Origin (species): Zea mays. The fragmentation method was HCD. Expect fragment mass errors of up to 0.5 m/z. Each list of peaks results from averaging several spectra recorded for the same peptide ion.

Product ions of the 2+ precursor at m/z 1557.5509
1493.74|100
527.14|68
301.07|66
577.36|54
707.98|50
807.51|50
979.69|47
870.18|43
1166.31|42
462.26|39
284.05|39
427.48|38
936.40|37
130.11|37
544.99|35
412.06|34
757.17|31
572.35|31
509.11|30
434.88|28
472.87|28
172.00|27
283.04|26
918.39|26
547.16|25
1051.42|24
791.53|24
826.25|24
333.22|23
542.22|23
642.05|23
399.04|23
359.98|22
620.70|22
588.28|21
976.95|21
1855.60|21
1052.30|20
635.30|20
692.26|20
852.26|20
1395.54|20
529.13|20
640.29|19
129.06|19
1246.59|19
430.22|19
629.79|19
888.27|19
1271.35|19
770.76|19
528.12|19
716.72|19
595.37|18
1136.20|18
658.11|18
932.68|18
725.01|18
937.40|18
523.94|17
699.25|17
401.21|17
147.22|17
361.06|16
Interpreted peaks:
147.22,y1
333.22,y3
462.26,y4
577.36,y5
692.26,y6
807.51,y7
936.40,y8
1051.42,y9
1166.31,y10
1395.54,y12
1855.60,y16
430.22,b4
544.99,b5
658.11,b6
888.27,b8
129.06,y1-18
130.11,y1-17
918.39,y8-18
284.05,b3-18
412.06,b4-18
527.14,b5-18
640.29,b6-18
870.18,b8-18
937.40,y8 M+1
1052.30,y9 M+1
Shortlist:
1. EDGQDLDDELEDDDDNDDDEDDDESVK: firm
Chemical formula: C118H172N30O69; Backbone bonds with an ion: 15 of 26; Order taken from the database: E1-Q4, E9-E11, N16-D17, S25-V26